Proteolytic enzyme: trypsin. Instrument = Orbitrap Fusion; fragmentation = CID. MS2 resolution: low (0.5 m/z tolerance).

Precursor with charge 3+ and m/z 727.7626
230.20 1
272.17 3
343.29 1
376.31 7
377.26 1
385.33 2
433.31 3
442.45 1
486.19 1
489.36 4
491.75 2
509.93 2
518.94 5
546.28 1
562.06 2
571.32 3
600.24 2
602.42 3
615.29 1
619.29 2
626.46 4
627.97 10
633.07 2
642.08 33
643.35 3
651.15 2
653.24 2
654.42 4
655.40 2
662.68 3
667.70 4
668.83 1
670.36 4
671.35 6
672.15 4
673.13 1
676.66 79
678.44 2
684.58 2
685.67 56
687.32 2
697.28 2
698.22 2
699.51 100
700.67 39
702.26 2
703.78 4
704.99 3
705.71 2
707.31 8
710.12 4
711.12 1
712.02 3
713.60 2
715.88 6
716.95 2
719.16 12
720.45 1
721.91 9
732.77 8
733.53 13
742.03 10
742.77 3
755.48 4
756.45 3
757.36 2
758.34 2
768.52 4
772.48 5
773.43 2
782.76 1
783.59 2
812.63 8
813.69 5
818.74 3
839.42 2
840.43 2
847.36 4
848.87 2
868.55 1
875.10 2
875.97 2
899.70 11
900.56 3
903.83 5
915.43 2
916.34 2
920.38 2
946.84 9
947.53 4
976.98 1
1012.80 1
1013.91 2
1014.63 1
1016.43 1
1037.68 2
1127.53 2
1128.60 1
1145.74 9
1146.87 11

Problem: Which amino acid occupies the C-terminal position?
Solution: K (lysine).

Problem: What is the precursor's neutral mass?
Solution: It is 2180.266 Da, since (m/z − 1.00728) × 3 gives that value.

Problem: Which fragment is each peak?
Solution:
376.31 → y1+
489.36 → y2+
602.42 → y3+
699.51 → y4+
812.63 → y5+
899.70 → y6+
518.94 → y7++
571.32 → b3+
755.48 → b5+
1145.74 → b8+
642.08 → b9++
685.67 → b10++
742.03 → b11++
676.66 → b10-H2O++
721.91 → prec-H2O+++
377.26 → y1+ M+1
700.67 → y4+ M+1
756.45 → b5+ M+1
813.69 → y5+ M+1
900.56 → y6+ M+1

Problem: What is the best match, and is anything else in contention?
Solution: (+229.16)-LVEALC(+57.02)TEHSIPLIK(+229.16)
Estimated confidence: very high, 99%

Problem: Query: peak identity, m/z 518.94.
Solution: m/z 518.94 is identified as y7++, representing the last 7 residues (HSIPLIK), charge 2+.

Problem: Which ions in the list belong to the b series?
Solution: b3, b5, b8, b9, b10 and b11.

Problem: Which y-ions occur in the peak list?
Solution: y1, y2, y3, y4, y5, y6 and y7.

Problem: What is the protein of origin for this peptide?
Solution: 40S ribosomal protein S12 (PAPYR_5805, A0ABQ8UL29), residues 321 to 335.